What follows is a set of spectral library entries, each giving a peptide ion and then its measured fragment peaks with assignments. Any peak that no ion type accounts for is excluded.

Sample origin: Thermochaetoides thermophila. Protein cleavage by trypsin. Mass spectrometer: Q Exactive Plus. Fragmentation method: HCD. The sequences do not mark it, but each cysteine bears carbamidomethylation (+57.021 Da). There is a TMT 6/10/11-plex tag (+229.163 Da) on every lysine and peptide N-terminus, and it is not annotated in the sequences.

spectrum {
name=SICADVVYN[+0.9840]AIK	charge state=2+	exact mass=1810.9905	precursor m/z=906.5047
1436.727 [9] [b11], 1382.718 [16] [y10], 1323.643 [23] [b10], 1252.606 [55] [b9], 1222.685 [14] [y9]
1151.650 [11] [y8], 1137.580 [14] [b8], 1036.622 [32] [y7], 974.517 [47] [b7], 937.554 [29] [y6]
897.496 [23] [p-18^2], 875.448 [55] [b6], 847.457 [5] [a6], 838.486 [40] [y5], 776.380 [100] [b5]
675.423 [21] [y4], 661.353 [16] [b4], 633.358 [6] [a4], 590.315 [22] [b3], 562.323 [7] [a3]
560.396 [90] [y3], 489.359 [21] [y2], 430.285 [25] [b2], 402.290 [13] [a2], 376.275 [76] [y1]
317.201 [33] [b1], 289.206 [8] [a1], 230.170 [68] [cleaved tag]
}
Posterior probability: 99%

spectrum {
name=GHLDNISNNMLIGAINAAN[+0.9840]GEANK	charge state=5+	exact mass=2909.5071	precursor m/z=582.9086
1118.559 [5] [y9], 1004.520 [6] [y8], 933.482 [17] [y7], 879.487 [13] [b6], 862.445 [33] [y6]
766.404 [9] [b5], 747.419 [15] [y5], 719.868 [12] [b11^2], 690.397 [8] [y4], 663.326 [44] [b10^2]
654.814 [7] [b10-17^2], 652.360 [7] [b4], 597.806 [100] [b9^2], 589.293 [18] [b9-17^2], 561.355 [31] [y3]
540.785 [20] [b8^2], 531.779 [16] [b8-18^2], 490.318 [32] [y2], 483.763 [9] [b7^2], 474.757 [12] [b7-18^2]
473.291 [6] [y2-17], 440.247 [15] [b6^2], 383.705 [21] [b5^2], 376.275 [24] [y1], 302.097 [5] [int. N[+0.9840]GE]
299.170 [6] [int. AIN], 242.149 [8] [int. IGA], 230.170 [13] [cleaved tag], 228.134 [7] [int. NI], 186.087 [6] [int. NA]
104.053 [10] [immonium M]
}
Posterior probability: 99%